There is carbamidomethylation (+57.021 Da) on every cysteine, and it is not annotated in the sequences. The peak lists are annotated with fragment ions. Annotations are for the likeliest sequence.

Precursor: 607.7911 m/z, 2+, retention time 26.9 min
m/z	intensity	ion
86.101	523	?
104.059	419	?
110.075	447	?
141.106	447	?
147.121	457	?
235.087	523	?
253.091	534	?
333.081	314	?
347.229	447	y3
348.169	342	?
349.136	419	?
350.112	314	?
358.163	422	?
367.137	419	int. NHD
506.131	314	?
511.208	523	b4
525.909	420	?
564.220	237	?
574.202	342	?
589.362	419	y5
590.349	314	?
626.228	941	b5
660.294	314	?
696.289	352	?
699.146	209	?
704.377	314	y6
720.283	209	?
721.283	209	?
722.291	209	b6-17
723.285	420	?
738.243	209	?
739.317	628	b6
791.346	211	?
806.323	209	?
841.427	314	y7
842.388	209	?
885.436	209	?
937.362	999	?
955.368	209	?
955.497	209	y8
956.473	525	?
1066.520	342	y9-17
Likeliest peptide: MQNHDLESIK
Confidence in the match: 99%
Mods: none; Chemical formula: C50H83N15O18S; Error: -7.0 ppm; Explained intensity: 30%; Source protein: FKBP-type peptidyl-prolyl cis-trans isomerase SlyD (slyD, O25748); Location: 1-10; Species: Helicobacter pylori

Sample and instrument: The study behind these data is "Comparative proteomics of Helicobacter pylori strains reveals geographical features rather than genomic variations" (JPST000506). Recorded for this sample: organism: Helicobacter pylori. The proteins underwent trypsin digestion.